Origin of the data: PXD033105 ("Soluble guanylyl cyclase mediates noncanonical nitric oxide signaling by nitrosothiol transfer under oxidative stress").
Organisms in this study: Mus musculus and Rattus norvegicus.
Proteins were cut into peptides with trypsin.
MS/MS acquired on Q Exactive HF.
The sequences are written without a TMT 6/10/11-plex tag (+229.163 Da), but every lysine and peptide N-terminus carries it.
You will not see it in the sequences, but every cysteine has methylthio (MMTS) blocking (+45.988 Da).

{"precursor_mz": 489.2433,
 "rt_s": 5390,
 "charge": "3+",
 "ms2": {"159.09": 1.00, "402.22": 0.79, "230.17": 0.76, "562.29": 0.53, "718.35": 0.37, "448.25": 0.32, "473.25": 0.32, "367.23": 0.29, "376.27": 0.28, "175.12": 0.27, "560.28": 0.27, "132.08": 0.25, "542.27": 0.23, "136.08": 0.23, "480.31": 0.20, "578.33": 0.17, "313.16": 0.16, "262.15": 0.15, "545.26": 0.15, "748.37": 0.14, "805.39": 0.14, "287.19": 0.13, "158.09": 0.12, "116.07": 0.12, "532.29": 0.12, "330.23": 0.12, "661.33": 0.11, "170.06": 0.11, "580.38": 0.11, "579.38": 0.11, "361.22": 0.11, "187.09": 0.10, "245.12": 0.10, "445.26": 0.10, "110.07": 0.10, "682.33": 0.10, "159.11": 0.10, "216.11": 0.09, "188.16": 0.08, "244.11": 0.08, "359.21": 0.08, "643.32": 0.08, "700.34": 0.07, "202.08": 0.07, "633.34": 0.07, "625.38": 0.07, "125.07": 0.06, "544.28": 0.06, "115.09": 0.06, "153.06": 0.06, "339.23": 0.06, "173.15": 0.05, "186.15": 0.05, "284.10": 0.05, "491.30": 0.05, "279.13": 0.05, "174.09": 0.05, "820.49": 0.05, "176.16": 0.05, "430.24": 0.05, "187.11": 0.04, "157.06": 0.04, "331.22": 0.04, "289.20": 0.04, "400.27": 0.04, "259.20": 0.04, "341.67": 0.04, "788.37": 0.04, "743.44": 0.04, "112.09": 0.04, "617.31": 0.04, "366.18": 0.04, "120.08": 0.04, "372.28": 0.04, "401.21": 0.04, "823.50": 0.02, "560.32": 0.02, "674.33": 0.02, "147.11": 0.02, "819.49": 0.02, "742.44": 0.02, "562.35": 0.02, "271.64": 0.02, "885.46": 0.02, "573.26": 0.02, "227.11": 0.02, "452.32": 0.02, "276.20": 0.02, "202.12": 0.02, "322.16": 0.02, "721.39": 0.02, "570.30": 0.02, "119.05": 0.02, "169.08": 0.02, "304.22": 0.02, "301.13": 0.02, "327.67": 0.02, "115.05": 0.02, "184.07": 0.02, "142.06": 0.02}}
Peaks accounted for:
y1 +R 175.12
y2 +S 262.15
y3 +V 361.22
y4 +S 448.25
y5 +N 562.29
y6 +W 748.37
y7 +G 805.39
b1 +G 287.19
b2 +D 402.22
b3 +A 473.25
b4 +S 560.28
b5 +T 661.33
b6 +G 718.35
y1-17 158.09
y2-17 245.12
y5-18 544.28
y5-17 545.26
y6-17^2 366.18
y7-17 788.37
b4-18 542.27
b5-18 643.32
b6-18 700.34
a1 259.20
a3 445.26
a4 532.29
a5 633.34
int SV-28 159.11
int NS-28 174.09
int NS-18 184.07
int SV 187.11
int NS 202.08
int GW-28 216.11
int GW 244.11
int WN 301.13
Imm-R-17 112.09
Imm-W 159.09
intact tag 230.17
Ranked matches:
1. GDASTGWNSVSR	99%
Modifications: only the fixed ones
Molecular formula: C58[13C]4H97N18[15N]O22
Monoisotopic mass: 1464.7160 Da
Mass error: -5.4 ppm
Intensity explained: 63%
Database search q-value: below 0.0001
Observed mass: 1464.708 Da
Residues the ladder does not order: none